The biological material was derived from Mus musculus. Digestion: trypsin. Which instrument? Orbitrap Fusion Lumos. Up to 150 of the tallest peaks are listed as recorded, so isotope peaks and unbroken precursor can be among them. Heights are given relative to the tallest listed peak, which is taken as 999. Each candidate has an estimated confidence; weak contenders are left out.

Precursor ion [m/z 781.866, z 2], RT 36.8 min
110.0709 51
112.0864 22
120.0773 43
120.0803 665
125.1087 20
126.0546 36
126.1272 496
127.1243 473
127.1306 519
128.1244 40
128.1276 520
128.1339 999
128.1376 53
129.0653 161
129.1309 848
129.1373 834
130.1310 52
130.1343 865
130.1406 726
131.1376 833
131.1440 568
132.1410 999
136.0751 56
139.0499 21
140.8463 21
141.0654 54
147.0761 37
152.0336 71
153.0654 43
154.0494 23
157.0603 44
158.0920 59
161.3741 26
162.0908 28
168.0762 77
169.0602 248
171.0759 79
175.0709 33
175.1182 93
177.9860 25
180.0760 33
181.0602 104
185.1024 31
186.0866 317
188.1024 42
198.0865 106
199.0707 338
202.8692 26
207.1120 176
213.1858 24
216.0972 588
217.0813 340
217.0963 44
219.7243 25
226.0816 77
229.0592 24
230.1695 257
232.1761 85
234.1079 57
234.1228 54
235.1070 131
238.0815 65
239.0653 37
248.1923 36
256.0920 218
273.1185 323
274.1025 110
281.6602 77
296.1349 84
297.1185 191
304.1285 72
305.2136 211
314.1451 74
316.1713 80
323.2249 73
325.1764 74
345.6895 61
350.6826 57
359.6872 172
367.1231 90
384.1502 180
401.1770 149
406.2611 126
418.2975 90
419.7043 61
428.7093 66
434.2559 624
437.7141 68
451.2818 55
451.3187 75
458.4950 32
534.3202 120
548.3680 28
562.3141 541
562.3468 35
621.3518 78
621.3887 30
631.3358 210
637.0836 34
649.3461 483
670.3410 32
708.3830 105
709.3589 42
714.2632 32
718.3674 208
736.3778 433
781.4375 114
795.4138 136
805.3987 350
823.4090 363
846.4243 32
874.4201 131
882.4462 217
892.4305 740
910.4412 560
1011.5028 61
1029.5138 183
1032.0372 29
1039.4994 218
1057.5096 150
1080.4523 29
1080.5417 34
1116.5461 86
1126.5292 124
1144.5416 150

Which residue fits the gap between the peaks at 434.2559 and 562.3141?
The residue matching the gap of 128.0582 is glutamine (Q), residue mass 128.0586.

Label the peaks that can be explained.
imm(F) (120.0803), tag reporter (126.1272), tag reporter (127.1243), tag reporter (127.1306), tag reporter (128.1244), tag reporter (128.1276), tag reporter (128.1339), tag reporter (128.1376), tag reporter (129.1309), tag reporter (129.1373), tag reporter (130.1310), tag reporter (130.1343), tag reporter (130.1406), tag reporter (131.1376), tag reporter (131.1440), tag reporter (132.1410), int(SS-CO) (147.0761), int(SS-H2O) (157.0603), int(QG-CO) (158.0920), int(SS) (175.0709), int(QG) (186.0866), int(SF-CO) (207.1120), y2-H2O (216.0972), y2-NH3 (217.0813), int(SF-H2O) (217.0963), y2 (234.1079), int(SF) (235.1070), y3-H2O (273.1185), y3-NH3 (274.1025), whole tag (305.2136), int(QGQ) (314.1451), y4-H2O (401.1770), a1 (406.2611), b1 (434.2559), a2 (534.3202), b2 (562.3141), a3 (621.3518), b3-H2O (631.3358), b3 (649.3461), a4 (708.3830), b4-H2O (718.3674), b4 (736.3778), a5 (795.4138), b5-H2O (805.3987), b5 (823.4090), a6 (882.4462), b6-H2O (892.4305), b6 (910.4412), a7 (1029.5138), b7-H2O (1039.4994), b7 (1057.5096), a8 (1116.5461), b8-H2O (1126.5292), b8 (1144.5416)

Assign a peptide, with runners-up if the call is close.
(+304.21)-EQSSSSFSQGQS
Estimated confidence: very high

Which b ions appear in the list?
b1, b2, b3, b4, b5, b6, b7 and b8.

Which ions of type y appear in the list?
y2.

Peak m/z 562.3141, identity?
m/z 562.3141 = b2; the first 2 residues (EQ), charge 1+.